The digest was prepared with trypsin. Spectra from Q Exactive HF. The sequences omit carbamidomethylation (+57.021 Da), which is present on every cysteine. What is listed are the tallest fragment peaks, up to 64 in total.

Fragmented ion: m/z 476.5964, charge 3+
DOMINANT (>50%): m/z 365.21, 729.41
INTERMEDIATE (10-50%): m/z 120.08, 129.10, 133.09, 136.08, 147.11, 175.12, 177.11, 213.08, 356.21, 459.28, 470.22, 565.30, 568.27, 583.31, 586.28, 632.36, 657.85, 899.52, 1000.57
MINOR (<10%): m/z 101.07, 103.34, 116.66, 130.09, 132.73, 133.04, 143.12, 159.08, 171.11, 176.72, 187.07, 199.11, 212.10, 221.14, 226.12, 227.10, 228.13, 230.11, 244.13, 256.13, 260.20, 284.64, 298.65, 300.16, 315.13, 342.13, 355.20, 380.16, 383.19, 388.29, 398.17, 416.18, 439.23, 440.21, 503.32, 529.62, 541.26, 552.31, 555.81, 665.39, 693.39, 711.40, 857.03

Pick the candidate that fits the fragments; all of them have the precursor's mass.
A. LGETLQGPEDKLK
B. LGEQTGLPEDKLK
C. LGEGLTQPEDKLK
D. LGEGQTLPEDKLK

Result: B, LGEQTGLPEDKLK. b and y ions with a match: 10 for A, 13 for B, 10 for C and 11 for D.

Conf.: confident, 99%
Annotated peaks: 147.11: y1 | 260.20: y2 | 388.29: y3 | 503.32: y4 | 632.36: y5 | 729.41: y6 | 365.21: y6++ | 899.52: y8 | 1000.57: y9 | 657.85: y12++ | 171.11: b2 | 300.16: b3 | 586.28: b6 | 129.10: y1-H2O | 130.09: y1-NH3 | 711.40: y6-H2O | 356.21: y6-H2O++ | 555.81: y10-H2O++ | 568.27: b6-H2O | 143.12: a2 | 159.08: int. TG | 187.07: int. GE | 199.11: int. PE-CO | 212.10: int. QT-H2O | 227.10: int. PE | 230.11: int. QT | 244.13: int. DK | 315.13: int. GEQ | 342.13: int. PED | 416.18: int. GEQT | 470.22: int. PEDK | 583.31: int. PEDKL | 101.07: imm(Q)